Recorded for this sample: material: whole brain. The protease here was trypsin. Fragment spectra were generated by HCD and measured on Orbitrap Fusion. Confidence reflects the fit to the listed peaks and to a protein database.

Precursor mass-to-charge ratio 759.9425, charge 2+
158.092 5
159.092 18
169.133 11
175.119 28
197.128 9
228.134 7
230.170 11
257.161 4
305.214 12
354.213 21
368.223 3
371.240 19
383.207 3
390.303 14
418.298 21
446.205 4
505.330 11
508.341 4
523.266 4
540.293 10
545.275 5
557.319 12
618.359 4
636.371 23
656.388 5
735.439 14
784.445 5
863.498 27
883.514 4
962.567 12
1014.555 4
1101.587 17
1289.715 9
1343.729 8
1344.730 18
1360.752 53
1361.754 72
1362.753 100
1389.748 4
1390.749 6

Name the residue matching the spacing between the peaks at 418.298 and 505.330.
Difference 87.032, in line with serine (S) (residue mass 87.032).

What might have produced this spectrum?
[+304.2071]-LSMVQVWPVR
Reliability: 0.99

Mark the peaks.
158.092 → y1-NH3+
159.092 → Imm-W
169.133 → internal PV-CO
175.119 → y1+
197.128 → internal PV
228.134 → internal VQ
257.161 → y2-NH3+
305.214 → cleaved tag
354.213 → y3-NH3+
371.240 → y3+
383.207 → internal VWP
390.303 → a1+
418.298 → b1+
446.205 → internal SMVQ
505.330 → b2+
540.293 → y4-NH3+
557.319 → y4+
618.359 → b3-H2O+
636.371 → b3+
656.388 → y5+
735.439 → b4+
784.445 → y6+
863.498 → b5+
883.514 → y7+
962.567 → b6+
1014.555 → y8+
1101.587 → y9+

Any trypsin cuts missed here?
The peptide contains none.

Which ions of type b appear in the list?
b1, b2, b3, b4, b5 and b6.